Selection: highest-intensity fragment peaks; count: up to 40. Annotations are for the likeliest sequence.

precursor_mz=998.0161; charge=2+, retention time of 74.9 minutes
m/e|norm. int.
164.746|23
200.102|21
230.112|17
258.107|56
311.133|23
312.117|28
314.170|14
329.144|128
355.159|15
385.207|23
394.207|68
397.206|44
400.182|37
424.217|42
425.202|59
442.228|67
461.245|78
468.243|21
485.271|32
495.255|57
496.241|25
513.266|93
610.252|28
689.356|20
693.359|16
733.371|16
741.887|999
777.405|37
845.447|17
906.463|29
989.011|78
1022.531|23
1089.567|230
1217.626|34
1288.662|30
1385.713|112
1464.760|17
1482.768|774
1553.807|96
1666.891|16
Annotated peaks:
- 461.245: y5
- 689.356: y7
- 845.447: y9
- 1089.567: y11
- 1217.626: y12
- 1288.662: y13
- 1385.713: y14
- 693.359: y14++
- 1482.768: y15
- 741.887: y15++
- 1553.807: y16
- 777.405: y16++
- 1666.891: y17
- 258.107: b2
- 329.144: b3
- 442.228: b4
- 513.266: b5
- 906.463: b9
- 1464.760: y15-H2O
- 733.371: y15-NH3++
- 311.133: b3-H2O
- 312.117: b3-NH3
- 424.217: b4-H2O
- 425.202: b4-NH3
- 495.255: b5-H2O
- 496.241: b5-NH3
- 230.112: a2
- 485.271: a5
- 989.011: prec-H2O++
- 200.102: internal AQ
- 314.170: internal EAL
- 385.207: internal EALA
- 394.207: internal PPAQ
Match: QEALAPPAQPFGVLDSAAGR
Estimated confidence: secure
Monoisotopic mass: 1994.0221 Da; Mass error: -2.3 ppm; Matched intensity: 95%; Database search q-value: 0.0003

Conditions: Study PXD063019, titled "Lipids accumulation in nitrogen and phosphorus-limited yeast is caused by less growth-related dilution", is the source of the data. Species in the dataset: Yarrowia lipolytica and Rhodotorula toruloides. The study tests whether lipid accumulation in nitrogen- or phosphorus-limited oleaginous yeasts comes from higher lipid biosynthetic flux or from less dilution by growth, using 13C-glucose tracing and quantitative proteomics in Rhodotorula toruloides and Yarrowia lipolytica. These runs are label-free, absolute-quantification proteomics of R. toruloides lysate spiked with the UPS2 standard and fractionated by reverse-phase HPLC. Conditions of this sample: strain: IFO0880; material: cells; method: label-free data-dependent acquisition, Orbitrap Fusion Lumos. The enzyme used for digestion was trypsin. Spectra were acquired by HCD fragmentation.